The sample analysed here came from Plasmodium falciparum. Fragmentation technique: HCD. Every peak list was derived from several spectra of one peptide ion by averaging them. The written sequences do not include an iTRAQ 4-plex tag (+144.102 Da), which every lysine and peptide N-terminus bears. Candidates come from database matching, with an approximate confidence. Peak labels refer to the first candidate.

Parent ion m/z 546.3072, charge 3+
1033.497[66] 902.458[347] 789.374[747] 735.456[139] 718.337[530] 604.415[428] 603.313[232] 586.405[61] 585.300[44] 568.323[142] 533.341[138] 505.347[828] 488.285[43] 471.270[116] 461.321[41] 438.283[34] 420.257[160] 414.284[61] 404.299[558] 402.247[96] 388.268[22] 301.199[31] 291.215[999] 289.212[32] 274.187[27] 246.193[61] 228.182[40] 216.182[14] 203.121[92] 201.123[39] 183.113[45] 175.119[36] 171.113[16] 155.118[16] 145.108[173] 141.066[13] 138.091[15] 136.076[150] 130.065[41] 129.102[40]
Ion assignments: 291.215 (y1 +K) | 404.299 (y2 +L) | 505.347 (y3 +T) | 604.415 (y4 +V) | 735.456 (y5 +M) | 488.285 (b3 +ELT) | 603.313 (b4 +D) | 718.337 (b5 +D) | 789.374 (b6 +A) | 902.458 (b7 +L) | 1033.497 (b8 +M) | 274.187 (y1-NH3) | 586.405 (y4-H2O) | 585.300 (b4-H2O) | 183.113 (internal VT-H2O) | 201.123 (internal VT) | 145.108 (tag ion)
Call: ELTDDALMVTLK
Certainty: 0.99
Mods: only the fixed ones
Monoisotopic mass: 1635.8997 Da
Backbone bonds with an ion: 9 of 11
Stretches of unproven order: E1-T3